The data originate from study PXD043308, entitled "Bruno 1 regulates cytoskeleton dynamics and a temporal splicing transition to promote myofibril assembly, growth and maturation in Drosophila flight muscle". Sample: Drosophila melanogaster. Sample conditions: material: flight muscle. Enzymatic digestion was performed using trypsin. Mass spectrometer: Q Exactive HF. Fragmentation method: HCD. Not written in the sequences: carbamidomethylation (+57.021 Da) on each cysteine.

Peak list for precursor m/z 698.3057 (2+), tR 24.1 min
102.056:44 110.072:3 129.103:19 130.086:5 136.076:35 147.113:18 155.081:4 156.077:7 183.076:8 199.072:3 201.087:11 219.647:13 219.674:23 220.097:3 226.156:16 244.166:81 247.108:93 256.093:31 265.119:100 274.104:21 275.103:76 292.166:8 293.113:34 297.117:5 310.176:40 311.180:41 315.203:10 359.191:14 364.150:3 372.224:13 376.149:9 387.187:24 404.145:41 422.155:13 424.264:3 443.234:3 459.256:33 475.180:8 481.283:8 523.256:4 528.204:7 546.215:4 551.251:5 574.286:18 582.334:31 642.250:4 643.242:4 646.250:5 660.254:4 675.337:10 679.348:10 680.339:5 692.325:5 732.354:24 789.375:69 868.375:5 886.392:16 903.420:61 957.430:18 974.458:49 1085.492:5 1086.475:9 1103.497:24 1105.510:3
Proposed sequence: EYEANGGTDSGAPK
Est. probability: 99%
Could also be: none in contention
Modifications: none
Monoisotopic mass: 1394.5950 Da
Explained intensity: 70%
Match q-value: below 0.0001
Protein match: High mobility group protein Z (HmgZ, Q06943)
Species: Drosophila melanogaster
Observed mass: 1394.597 Da
Residues the ladder does not order: E1-Y2
Marked peaks: 102.056 -> a1, 129.103 -> y1-H2O, 130.086 -> y1-NH3, 136.076 -> immonium Y, 147.113 -> y1, 183.076 -> int(EA-H2O), 201.087 -> int(EA), 226.156 -> y2-H2O, 244.166 -> y2, 256.093 -> int(GTD-H2O), 265.119 -> a2, 274.104 -> int(GTD), 275.103 -> b2-H2O, 293.113 -> b2, 315.203 -> y3, 364.150 -> int(YEA), 372.224 -> y4, 404.145 -> b3-H2O, 422.155 -> b3, 459.256 -> y5, 475.180 -> b4-H2O, 574.286 -> y6, 646.250 -> b6-H2O, 675.337 -> y7, 732.354 -> y8, 789.375 -> y9, 886.392 -> y10-NH3, 903.420 -> y10, 957.430 -> y11-NH3, 974.458 -> y11, 1085.492 -> y12-H2O, 1086.475 -> y12-NH3, 1103.497 -> y12